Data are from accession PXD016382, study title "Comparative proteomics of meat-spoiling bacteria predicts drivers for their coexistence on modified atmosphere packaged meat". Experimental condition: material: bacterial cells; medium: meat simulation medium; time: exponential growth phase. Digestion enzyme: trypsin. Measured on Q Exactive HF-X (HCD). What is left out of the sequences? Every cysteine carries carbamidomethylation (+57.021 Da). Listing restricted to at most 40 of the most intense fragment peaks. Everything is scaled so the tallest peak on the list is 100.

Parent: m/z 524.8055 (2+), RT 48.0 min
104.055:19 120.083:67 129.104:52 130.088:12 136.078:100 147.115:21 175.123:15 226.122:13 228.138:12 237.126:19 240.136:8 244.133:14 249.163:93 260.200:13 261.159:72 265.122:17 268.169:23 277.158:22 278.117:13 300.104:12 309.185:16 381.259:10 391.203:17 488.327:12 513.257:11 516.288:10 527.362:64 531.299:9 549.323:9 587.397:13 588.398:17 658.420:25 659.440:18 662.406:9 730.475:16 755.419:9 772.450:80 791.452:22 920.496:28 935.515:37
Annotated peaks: y1 (147.115); y2 (260.200); y5 (527.362); y7 (772.450); y8 (935.515); b2 (277.158); b3 (391.203); y1-H2O (129.104); y1-NH3 (130.088); y7-NH3 (755.419); a2 (249.163); parent-NH3++ (516.288); int PAV (268.169); int YN (278.117); imm M (104.055); imm Y (136.078)
What it could be:
* IYNMPAVLK [secure, 99%]
Molecular formula: C49H81N11O12S
Bonds covered: 6 of 8
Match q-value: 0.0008
Protein: UDP-N-acetylglucosamine--N-acetylmuramyl-(pentapeptide) pyrophosphoryl-undecaprenol N-acetylglucosamine transferase (murG, A0A1D2JR26)
Protein positions: 250-258
Termini: one end was not made by the enzyme
Stretches of unproven order: P5-V7